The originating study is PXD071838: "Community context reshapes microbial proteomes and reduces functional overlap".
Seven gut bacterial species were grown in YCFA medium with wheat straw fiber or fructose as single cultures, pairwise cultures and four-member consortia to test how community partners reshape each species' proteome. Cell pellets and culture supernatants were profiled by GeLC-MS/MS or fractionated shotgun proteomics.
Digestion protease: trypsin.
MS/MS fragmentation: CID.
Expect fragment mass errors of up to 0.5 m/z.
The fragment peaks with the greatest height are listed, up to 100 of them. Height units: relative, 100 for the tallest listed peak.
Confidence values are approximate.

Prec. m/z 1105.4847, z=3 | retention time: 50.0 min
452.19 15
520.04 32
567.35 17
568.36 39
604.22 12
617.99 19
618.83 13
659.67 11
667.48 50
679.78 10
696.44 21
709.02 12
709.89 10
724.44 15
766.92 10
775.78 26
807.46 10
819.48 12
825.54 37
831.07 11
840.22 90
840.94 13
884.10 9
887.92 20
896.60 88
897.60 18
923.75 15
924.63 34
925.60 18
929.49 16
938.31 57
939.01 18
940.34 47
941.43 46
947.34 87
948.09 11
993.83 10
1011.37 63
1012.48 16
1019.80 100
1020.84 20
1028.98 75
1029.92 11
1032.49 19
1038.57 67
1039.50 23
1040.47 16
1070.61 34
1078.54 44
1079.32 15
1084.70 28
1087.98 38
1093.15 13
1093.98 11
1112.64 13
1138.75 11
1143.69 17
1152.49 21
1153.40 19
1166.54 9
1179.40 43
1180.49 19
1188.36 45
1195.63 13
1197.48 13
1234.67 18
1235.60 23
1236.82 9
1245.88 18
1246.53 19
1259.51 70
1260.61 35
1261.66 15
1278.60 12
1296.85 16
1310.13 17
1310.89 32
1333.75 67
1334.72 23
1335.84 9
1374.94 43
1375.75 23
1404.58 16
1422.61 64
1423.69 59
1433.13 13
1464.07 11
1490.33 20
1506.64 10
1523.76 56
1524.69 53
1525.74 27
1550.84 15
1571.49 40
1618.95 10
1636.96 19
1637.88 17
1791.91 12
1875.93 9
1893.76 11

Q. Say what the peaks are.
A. 452.19 (y3 +NYR), 567.35 (y4 +D), 696.44 (y5 +E), 825.54 (y6 +E), 940.34 (y7 +D), 1011.37 (y8 +A), 1112.64 (y9 +T), 1259.51 (y10 +M[Oxidation]), 1422.61 (y11 +Y), 1523.76 (y12 +T), 1636.96 (y13 +I), 724.44 (b6), 924.63 (b8 +AE), 1038.57 (b9 +N), 520.04 (b9++), 568.36 (b10++ +P), 1234.67 (b11 +V), 617.99 (b11++), 1333.75 (b12 +V), 667.48 (b12++), 775.78 (b14++ +TD), 840.22 (b15++ +E), 1791.91 (b16 +I), 896.60 (b16++), 947.34 (b17++ +T), 1028.98 (b18++ +Y), 1152.49 (b20++ +M[Oxidation]T), 1188.36 (b21++ +A), 1245.88 (b22++ +D), 1310.13 (b23++ +E), 1374.94 (b24++ +E), 807.46 (y6-H2O), 1506.64 (y12-NH3), 1019.80 (b18-H2O++), 1093.15 (b19-H2O++), 1143.69 (b20-H2O++), 831.07 (b15-H2O++ or b22+++), 1404.58 (y11-H2O or y24++), 925.60 (b8 13C), 1012.48 (y8 13C), 1039.50 (b9 13C), 1334.72 (b12 13C), 1423.69 (y11 13C), 1524.69 (y12 13C), 1637.88 (y13 13C)

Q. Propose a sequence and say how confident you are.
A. RVDHTDAENPVVTDEITYM[Oxidation]TADEEDNYR (very high, 99%)

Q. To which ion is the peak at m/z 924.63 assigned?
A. The ion b8 gives the peak at m/z 924.63; it corresponds to the first 8 residues (RVDHTDAE), charge 1+.

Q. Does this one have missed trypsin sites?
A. 1, after R1.

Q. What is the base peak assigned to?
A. The signal at m/z 1019.80 is annotated b18-H2O++: the first 18 residues (RVDHTDAENPVVTDEITY), charge 2+ after loss of water.

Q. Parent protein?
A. DNA-directed RNA polymerase subunit beta (rpoB, A0A1M5ZRY5, Butyrivibrio fibrisolvens), residues 576 to 603.